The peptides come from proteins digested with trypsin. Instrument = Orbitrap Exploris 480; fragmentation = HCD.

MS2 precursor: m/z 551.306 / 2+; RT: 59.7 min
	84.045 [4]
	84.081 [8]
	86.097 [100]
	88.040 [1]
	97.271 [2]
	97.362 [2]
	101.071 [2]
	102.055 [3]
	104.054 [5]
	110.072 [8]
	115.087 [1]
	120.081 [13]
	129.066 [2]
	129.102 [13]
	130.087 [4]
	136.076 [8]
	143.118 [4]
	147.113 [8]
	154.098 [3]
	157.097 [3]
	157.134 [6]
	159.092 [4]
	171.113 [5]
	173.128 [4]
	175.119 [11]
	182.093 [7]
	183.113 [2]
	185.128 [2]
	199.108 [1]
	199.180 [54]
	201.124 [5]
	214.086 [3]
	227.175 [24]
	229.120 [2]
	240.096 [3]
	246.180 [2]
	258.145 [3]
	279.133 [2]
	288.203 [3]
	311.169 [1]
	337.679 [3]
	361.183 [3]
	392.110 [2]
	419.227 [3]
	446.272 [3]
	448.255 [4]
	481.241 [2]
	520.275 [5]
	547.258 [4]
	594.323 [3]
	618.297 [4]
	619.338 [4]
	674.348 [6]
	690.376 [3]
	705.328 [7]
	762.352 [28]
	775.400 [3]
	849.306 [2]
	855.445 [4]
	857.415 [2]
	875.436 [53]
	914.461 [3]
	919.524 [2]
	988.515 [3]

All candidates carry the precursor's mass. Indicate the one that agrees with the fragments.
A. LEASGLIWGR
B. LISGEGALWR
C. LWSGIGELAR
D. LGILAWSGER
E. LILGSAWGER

E fits best.

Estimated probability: 99%
Fragment ions:
m/z 175.119: y1
m/z 361.183: y3
m/z 547.258: y4
m/z 618.297: y5
m/z 705.328: y6
m/z 762.352: y7
m/z 875.436: y8
m/z 988.515: y9
m/z 227.175: b2
m/z 857.415: y8-H2O
m/z 199.180: a2
m/z 143.118: LG-CO internal
m/z 171.113: LG internal
m/z 258.145: LGS internal
m/z 84.045: immonium E-H2O
m/z 86.097: immonium L/I
m/z 102.055: immonium E
m/z 159.092: immonium W